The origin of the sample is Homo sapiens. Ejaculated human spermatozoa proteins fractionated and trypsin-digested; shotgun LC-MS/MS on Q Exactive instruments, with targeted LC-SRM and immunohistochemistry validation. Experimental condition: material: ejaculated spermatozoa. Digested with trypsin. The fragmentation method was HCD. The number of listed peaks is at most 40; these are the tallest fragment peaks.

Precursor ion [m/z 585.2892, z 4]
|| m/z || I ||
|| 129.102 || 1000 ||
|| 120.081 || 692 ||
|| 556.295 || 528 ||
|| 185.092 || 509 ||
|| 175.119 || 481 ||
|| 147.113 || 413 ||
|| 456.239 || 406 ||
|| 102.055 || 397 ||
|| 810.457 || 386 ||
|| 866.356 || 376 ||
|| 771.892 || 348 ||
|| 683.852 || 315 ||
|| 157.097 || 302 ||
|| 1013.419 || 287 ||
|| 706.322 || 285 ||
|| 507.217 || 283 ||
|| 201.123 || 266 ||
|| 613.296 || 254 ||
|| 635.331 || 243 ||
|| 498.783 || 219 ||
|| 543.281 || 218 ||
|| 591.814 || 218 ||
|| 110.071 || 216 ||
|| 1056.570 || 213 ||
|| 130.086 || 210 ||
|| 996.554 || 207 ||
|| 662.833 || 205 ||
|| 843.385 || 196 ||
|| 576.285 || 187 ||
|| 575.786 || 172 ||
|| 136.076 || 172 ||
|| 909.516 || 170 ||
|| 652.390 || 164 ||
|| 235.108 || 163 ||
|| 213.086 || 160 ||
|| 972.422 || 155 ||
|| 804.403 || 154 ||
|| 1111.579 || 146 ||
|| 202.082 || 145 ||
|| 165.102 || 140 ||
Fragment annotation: 175.119 is y1 +R, 652.390 is y5, 810.457 is y7 +SA, 909.516 is y8 +V, 996.554 is y9 +S, 498.783 is y9²⁺, 1111.579 is y10 +N(deam), 556.295 is y10²⁺, 591.814 is y11²⁺ +A, 635.331 is y12²⁺ +S, 683.852 is y13²⁺ +P, 456.239 is y13³⁺, 843.385 is b8, 972.422 is b9 +E, 102.055 is immonium E, 110.071 is immonium H
Leading candidate: LKDDQDGAEPSAN(deam)SVSAHNLLR [high]
Modified residues: deamidation on N13 | Calculated monoisotopic mass: 2337.1197 Da | Mass error: +3.4 ppm | Bond coverage: 10 of 21 | Source protein: Spermatogenesis-associated protein 20 (SPATA20, Q8TB22) | Location: 634-655